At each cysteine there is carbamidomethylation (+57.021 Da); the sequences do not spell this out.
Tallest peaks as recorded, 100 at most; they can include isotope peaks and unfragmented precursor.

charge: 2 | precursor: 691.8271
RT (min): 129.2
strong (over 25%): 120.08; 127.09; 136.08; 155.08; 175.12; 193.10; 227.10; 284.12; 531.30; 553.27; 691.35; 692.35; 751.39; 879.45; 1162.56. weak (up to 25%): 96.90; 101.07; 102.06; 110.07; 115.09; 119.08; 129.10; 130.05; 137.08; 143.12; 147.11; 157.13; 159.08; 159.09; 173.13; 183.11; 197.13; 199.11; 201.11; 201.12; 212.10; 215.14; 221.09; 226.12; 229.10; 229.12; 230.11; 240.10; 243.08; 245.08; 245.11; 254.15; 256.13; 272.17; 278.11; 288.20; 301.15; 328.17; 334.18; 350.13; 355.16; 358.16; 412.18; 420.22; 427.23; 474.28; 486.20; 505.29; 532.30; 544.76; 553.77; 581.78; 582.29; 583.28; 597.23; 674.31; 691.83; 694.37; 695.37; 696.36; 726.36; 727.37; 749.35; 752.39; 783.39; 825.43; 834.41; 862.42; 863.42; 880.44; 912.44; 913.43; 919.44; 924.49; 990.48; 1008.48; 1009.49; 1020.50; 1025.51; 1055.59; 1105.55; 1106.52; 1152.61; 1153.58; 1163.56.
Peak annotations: [(175.12, "y1"), (288.20, "y2"), (474.28, "y3"), (531.30, "y4"), (694.37, "y5"), (751.39, "y6"), (879.45, "y7"), (1008.48, "y8"), (1105.55, "y9"), (553.27, "y9²⁺"), (1162.56, "y10"), (581.78, "y10²⁺"), (221.09, "b2"), (278.11, "b3"), (862.42, "y7-NH3"), (990.48, "y8-H2O"), (544.76, "y9-NH3²⁺"), (486.20, "b5-H2O"), (193.10, "a2"), (691.83, "precursor²⁺"), (127.09, "internal GP-CO"), (155.08, "internal GP"), (199.11, "internal PE-CO"), (227.10, "internal PE"), (284.12, "internal GPE"), (355.16, "internal PEQ"), (412.18, "internal GPEQ"), (101.07, "Imm-Q"), (102.06, "Imm-E"), (136.08, "Imm-Y"), (159.09, "Imm-W"), (137.08, "Imm-Y isotope"), (532.30, "y4 isotope"), (553.77, "y9²⁺ isotope"), (582.29, "y10²⁺ isotope"), (695.37, "y5 isotope"), (752.39, "y6 isotope"), (880.44, "y7 isotope"), (1009.49, "y8 isotope"), (1163.56, "y10 isotope")]
Possible peptides:
* GYGPEQGYGWLR - 0.99
Calculated monoisotopic mass: 1381.6415 Da; Error: -1.3 ppm; Matched intensity: 58%; Order not fixed by the main ion series: G1-Y2

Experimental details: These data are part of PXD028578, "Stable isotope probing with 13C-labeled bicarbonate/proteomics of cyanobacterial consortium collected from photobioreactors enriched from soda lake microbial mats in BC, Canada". Species of origin: Phormidium sp. OSCR. Recorded for this sample: material: cell pellet; treatment: 13C-bicarbonate (2% 13C); setting: stirred photobioreactor, 16:8 h light:dark. The peptides result from digestion with trypsin. Spectra were acquired by HCD fragmentation; the instrument was Q Exactive.